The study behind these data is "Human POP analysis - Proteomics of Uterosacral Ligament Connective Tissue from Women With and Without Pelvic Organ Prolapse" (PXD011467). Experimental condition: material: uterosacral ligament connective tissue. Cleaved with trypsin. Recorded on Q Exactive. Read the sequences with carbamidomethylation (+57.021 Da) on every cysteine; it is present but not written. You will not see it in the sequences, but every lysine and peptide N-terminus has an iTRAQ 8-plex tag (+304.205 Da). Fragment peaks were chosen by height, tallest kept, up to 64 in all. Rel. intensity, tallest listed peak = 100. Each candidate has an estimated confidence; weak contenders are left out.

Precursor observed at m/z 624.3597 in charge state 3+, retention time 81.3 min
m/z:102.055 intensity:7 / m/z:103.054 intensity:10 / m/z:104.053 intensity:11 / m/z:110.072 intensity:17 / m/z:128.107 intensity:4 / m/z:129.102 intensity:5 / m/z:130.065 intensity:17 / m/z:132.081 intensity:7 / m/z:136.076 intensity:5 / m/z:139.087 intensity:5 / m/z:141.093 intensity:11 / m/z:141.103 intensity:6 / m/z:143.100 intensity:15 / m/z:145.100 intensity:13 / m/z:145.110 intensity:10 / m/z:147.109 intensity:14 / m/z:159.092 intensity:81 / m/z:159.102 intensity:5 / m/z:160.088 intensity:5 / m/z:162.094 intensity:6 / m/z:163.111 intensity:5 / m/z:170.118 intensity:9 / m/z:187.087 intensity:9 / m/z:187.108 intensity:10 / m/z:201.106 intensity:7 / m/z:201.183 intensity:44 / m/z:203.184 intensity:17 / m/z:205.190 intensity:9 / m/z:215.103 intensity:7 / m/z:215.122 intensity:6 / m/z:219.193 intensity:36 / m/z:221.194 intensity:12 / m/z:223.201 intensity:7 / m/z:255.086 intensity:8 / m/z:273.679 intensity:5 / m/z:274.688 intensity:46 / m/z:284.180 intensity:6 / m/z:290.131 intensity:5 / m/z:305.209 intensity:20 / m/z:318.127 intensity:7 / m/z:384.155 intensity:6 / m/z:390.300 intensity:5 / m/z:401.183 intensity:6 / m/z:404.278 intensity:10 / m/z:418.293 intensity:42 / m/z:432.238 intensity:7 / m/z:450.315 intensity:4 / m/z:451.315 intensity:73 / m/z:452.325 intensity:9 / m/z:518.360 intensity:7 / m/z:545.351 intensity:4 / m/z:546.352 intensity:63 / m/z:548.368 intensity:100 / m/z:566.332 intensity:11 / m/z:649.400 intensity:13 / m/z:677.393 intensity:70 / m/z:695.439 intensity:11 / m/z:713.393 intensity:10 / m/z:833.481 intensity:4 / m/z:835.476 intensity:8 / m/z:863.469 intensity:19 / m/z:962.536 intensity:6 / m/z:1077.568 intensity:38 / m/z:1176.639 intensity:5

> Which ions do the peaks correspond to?
y2: 548.368
imm. W: 159.092
y1: 451.315
b3: 677.393
b2: 546.352
y2^2: 274.688
b1: 418.293
b6: 1077.568
cleaved tag: 305.209
b4: 863.469
a3: 649.400
y3: 695.439
imm. M: 104.053
int VD-CO: 187.108
a4: 835.476
int VD: 215.103
int MW: 318.127
a2: 518.360
b5: 962.536
int WVD: 401.183
a1: 390.300
int MW-CO: 290.131
b7: 1176.639

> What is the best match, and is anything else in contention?
LQMWVDVFPK (very strong, 99%)

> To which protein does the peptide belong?
Myoferlin (MYOF, Q9NZM1), residues 1760 to 1769.

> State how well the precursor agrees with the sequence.
Expected m/z 624.3618; deviation -3.4 ppm.

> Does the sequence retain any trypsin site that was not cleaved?
Missed cleavages: none.